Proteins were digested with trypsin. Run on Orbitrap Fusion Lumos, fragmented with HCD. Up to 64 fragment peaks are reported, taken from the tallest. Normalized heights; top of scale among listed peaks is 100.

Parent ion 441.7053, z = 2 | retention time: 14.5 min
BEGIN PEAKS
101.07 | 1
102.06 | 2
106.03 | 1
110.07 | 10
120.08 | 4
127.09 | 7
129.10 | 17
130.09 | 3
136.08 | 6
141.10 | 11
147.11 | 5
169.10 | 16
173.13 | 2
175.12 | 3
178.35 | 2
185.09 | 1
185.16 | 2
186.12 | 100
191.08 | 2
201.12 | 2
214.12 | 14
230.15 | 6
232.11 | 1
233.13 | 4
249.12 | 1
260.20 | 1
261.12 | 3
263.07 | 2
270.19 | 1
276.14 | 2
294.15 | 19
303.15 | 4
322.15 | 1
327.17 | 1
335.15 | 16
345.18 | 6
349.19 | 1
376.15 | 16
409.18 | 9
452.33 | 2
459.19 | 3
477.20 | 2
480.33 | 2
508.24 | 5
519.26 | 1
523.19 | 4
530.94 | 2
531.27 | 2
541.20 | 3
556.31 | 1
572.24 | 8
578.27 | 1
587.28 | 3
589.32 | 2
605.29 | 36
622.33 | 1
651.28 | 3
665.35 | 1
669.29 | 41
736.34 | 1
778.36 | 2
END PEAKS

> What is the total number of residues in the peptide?
7 residues long.

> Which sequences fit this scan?
NVPYDM(+15.99)K (99%)

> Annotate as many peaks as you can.
| m/z | ion |
|---|---|
| 147.11 | y1 |
| 294.15 | y2 |
| 409.18 | y3 |
| 572.24 | y4 |
| 669.29 | y5 |
| 335.15 | y5²⁺ |
| 214.12 | b2 |
| 129.10 | y1-H2O |
| 130.09 | y1-NH3 |
| 230.15 | y2-CH4SO |
| 276.14 | y2-H2O |
| 345.18 | y3-CH4SO |
| 508.24 | y4-CH4SO |
| 605.29 | y5-CH4SO |
| 651.28 | y5-H2O |
| 303.15 | y5-CH4SO²⁺ |
| 186.12 | a2 |
| 233.13 | int PY-CO |
| 261.12 | int PY |
| 263.07 | int DM(+15.99) |
| 376.15 | int PYD |
| 523.19 | int PYDM(+15.99) |
| 136.08 | immonium Y |

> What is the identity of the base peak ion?
The identity of the m/z 186.12 peak is a2: the first 2 residues (NV), charge 1+, minus CO.

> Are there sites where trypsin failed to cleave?
No, none.